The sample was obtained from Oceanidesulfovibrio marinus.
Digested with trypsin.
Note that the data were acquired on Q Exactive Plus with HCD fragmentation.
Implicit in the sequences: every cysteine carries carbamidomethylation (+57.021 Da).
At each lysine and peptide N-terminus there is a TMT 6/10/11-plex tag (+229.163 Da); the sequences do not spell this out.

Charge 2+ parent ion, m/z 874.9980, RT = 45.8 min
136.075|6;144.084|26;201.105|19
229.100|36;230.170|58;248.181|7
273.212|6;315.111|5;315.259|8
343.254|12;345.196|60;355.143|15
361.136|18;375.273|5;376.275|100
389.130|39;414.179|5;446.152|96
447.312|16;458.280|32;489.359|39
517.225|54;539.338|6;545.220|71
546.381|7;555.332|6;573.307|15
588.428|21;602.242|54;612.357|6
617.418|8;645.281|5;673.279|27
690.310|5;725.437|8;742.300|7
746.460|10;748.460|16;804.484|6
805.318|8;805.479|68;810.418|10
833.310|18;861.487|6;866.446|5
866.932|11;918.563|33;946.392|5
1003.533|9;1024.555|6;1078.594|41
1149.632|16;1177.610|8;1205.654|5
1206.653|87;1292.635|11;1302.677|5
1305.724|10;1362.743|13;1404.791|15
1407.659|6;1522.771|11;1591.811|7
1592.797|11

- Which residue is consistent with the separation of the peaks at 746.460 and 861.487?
  Gap 115.027: aspartate (D), residue mass 115.027.

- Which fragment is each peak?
  y1 = 376.275, y2 = 447.312, y3 = 546.381, y4 = 617.418, y5 = 746.460, y6 = 861.487, y7 = 1024.555, y11 = 1404.791, b1 = 345.196, b3 = 555.332, b4 = 612.357, b5 = 725.437, b7 = 1003.533, b10 = 1302.677, imm. Y = 136.075, cleaved tag = 230.170

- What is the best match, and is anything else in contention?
  * DPLGLYDEAVAK: 0.99

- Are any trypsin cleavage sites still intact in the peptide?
  Missed sites: 0.

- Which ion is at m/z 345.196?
  Ion: b1. m/z: 345.196. Corresponds to the first residue (D), charge 1+.

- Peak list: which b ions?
  b1, b3, b4, b5, b7 and b10.

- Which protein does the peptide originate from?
  Uncharacterized protein (E8L03_15010, A0ABX6NKK2), residues 69 to 80; number of other genes with the same peptide: 1.